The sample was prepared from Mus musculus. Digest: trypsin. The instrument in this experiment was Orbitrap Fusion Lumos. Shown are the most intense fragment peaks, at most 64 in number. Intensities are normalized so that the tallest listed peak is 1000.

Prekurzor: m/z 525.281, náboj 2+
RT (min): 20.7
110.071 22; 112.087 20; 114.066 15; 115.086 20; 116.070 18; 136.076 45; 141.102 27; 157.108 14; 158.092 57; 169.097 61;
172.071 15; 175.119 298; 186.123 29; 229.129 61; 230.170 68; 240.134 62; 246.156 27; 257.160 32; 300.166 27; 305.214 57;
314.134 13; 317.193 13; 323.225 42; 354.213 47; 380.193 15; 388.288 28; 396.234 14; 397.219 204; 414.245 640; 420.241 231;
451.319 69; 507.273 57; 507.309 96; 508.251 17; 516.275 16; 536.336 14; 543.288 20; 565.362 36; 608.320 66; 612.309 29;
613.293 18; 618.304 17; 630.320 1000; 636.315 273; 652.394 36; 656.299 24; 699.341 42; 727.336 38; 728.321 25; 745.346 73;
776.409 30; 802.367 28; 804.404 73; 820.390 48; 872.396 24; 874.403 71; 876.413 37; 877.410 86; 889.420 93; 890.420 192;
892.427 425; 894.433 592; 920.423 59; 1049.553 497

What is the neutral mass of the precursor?
1048.547 Da, which is the difference m/z − 1.00728 multiplied by 2.

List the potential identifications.
(tmtpro)-N(deam)SEPAAR
Reliability: very strong, 99%
Alternative assignments: nothing close

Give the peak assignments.
630.320 = y6 | 414.245 = y4 | 1049.553 = prec | 175.119 = y1 | 636.315 = b3 | 420.241 = b1 | 397.219 = y4-NH3 | 804.404 = b5 | 608.320 = a3 | 240.134 = internal PAA | 229.129 = y2-NH3 | 169.097 = internal PA | 507.273 = b2 | 305.214 = tag ion | 158.092 = y1-NH3 | 776.409 = a5 | 612.309 = y6-H2O | 300.166 = y3-NH3 | 141.102 = internal PA-CO | 246.156 = y2 | 112.087 = immonium R-NH3 | 543.288 = y5 | 613.293 = y6-NH3 | 618.304 = b3-H2O | 516.275 = prec-H2O++ | 396.234 = y4-H2O | 157.108 = y1-H2O | 317.193 = y3 | 314.134 = internal SEP

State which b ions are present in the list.
b1, b2, b3 and b5.